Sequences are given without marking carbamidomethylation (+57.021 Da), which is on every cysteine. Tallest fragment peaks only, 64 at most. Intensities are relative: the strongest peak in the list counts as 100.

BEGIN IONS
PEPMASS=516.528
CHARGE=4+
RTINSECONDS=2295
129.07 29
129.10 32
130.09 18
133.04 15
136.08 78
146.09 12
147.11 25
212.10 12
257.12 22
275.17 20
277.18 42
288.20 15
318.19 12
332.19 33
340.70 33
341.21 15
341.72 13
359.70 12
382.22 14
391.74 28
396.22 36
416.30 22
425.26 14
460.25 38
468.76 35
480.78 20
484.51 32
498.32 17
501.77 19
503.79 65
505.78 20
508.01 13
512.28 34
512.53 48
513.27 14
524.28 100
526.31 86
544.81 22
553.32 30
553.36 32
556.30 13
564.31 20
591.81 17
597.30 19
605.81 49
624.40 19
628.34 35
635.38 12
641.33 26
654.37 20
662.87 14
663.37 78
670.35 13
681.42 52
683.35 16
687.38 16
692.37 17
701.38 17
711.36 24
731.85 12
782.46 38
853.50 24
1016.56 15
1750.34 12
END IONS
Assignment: (carb)-ARALAHQQQYATGAHLRK - favoured
Fragment matches:
int. GA: 129.07
y1-H2O+: 129.10
y1-NH3+: 130.09
imm(Y): 136.08
y1+: 147.11
int. QQ: 257.12
y4++: 277.18
b6++: 332.19
y6++: 341.21
y7++: 391.74
b7++: 396.22
y3+: 416.30
b8++: 460.25
a5+: 498.32
precursor-NH3++++: 512.28
precursor-NH3++++ isotope: 512.53
y13+++: 513.27
b9++: 524.28
b5+: 526.31
y4+: 553.36
y10-NH3++: 564.31
b10-NH3++: 597.30
b10++: 605.81
y5+: 624.40
y11-NH3++: 628.34
a6+: 635.38
b11++: 641.33
b6+: 663.37
y6+: 681.42
y12-NH3++: 692.37
b13-H2O++: 711.36
y7+: 782.46
y8+: 853.50
y9+: 1016.56

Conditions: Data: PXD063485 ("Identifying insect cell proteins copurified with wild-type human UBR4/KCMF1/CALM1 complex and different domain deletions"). Organism(s): Trichoplusia ni. The sample: strain: High Five cells; material: purified recombinant human UBR4/KCMF1/CALM1 complex with copurified insect proteins; extract: HisTrap affinity and size-exclusion purification. Cleavage enzyme: trypsin. Fragmentation: HCD; instrument: Orbitrap Exploris 480.